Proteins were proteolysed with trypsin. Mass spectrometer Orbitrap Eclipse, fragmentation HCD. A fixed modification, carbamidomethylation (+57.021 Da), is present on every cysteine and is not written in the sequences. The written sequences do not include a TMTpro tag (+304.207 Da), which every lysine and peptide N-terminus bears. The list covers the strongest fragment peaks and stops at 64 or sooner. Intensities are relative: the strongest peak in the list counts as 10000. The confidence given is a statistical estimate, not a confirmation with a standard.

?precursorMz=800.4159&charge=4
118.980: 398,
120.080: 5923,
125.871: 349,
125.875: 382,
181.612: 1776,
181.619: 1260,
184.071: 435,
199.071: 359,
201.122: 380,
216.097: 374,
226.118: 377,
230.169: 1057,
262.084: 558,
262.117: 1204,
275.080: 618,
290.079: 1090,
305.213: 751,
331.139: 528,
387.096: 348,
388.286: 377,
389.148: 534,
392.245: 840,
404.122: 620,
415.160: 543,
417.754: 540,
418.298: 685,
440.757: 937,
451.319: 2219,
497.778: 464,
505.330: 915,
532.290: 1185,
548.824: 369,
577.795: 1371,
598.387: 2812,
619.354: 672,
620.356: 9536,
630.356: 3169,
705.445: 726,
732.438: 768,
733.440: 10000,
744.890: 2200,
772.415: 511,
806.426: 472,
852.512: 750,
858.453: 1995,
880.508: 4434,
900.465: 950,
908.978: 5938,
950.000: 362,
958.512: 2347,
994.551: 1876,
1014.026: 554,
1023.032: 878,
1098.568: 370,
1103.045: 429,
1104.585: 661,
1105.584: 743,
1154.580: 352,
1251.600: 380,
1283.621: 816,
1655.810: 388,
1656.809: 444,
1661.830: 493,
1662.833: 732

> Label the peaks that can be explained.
{"451.319": "y1 +K", "598.387": "y2 +F", "548.824": "y6^2", "630.356": "y7^2 +Y", "744.890": "y9^2 +ND", "858.453": "y11^2 +NL", "908.978": "y12^2 +T", "958.512": "y13^2 +V", "1023.032": "y14^2 +E", "1103.045": "y15^2 +C", "392.245": "b1 +S", "505.330": "b2 +L", "620.356": "b3 +D", "733.440": "b4 +L", "880.508": "b5 +F", "994.551": "b6 +N", "1154.580": "b7 +C", "1283.621": "b8 +E", "1251.600": "b18^2", "900.465": "y12-NH3^2", "950.000": "y13-NH3^2", "1014.026": "y14-H2O^2", "705.445": "a4", "852.512": "a5", "201.122": "int(VT)", "216.097": "int(TN)", "262.084": "int(CE-CO)", "262.117": "int(FN)", "275.080": "int(NC)", "290.079": "int(CE)", "389.148": "int(CEV)", "404.122": "int(NCE)", "120.080": "imm(F)", "305.213": "cleaved tag"}

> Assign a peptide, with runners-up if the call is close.
SLDLFNCEVTNLNDYRENVFK - secure

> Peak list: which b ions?
b1, b2, b3, b4, b5, b6, b7, b8 and b18.

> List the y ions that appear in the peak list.
y1, y2, y6, y7, y9, y11, y12, y13, y14 and y15.

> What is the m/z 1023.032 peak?
You are looking at y14^2 at m/z 1023.032, which corresponds to the last 14 residues (EVTNLNDYRENVFK), charge 2+.